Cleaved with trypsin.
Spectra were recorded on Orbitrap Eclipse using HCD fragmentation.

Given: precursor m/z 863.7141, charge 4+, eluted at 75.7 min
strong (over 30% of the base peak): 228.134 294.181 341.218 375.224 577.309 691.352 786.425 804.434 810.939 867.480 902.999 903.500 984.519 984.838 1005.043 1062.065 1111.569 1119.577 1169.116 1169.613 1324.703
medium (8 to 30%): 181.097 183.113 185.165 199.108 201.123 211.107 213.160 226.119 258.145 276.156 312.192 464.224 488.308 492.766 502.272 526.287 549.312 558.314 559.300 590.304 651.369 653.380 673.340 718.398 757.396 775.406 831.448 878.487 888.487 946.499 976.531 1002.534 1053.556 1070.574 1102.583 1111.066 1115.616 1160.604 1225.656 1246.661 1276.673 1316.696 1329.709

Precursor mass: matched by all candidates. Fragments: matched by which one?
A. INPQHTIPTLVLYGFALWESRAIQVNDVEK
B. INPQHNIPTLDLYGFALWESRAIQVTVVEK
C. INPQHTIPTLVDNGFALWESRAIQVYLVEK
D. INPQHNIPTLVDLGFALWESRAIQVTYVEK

Candidate C.

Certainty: 99%
Peaks accounted for: y2 = 276.16 | y3 = 375.22 | y4 = 488.31 | y5 = 651.37 | y7 = 878.49 | y11++ = 653.38 | y13++ = 810.94 | y14++ = 867.48 | y15++ = 903.00 | y16++ = 976.53 | y17++ = 1005.04 | y18++ = 1062.07 | y19++ = 1119.58 | y20++ = 1169.12 | y21++ = 1225.66 | y23++ = 1324.70 | b2 = 228.13 | b5 = 590.30 | b6 = 691.35 | b7 = 804.43 | b9 = 1002.53 | b10 = 1115.62 | b10++ = 558.31 | b12 = 1329.71 | b29+++ = 1102.58 | y2-H2O = 258.15 | y18-NH3++ = 1053.56 | y19-NH3++ = 1111.07 | y20-NH3++ = 1160.60 | b2-NH3 = 211.11 | b6-H2O = 673.34 | b7-H2O = 786.43 | b9-H2O = 984.52 | b9-H2O++ = 492.77 | b10-H2O++ = 549.31 | internal PT-H2O = 181.10 | internal LV-CO = 185.17 | internal PT = 199.11 | internal LV = 213.16 | internal PQ = 226.12 | internal TIP-H2O = 294.18 | internal TIP = 312.19 | internal IQV = 341.22 | internal PQHT = 464.22 | internal PTLVD = 526.29 | internal PQHTI = 577.31 | y15++ isotope = 903.50 | y19-NH3++ isotope = 1111.57 | y20++ isotope = 1169.61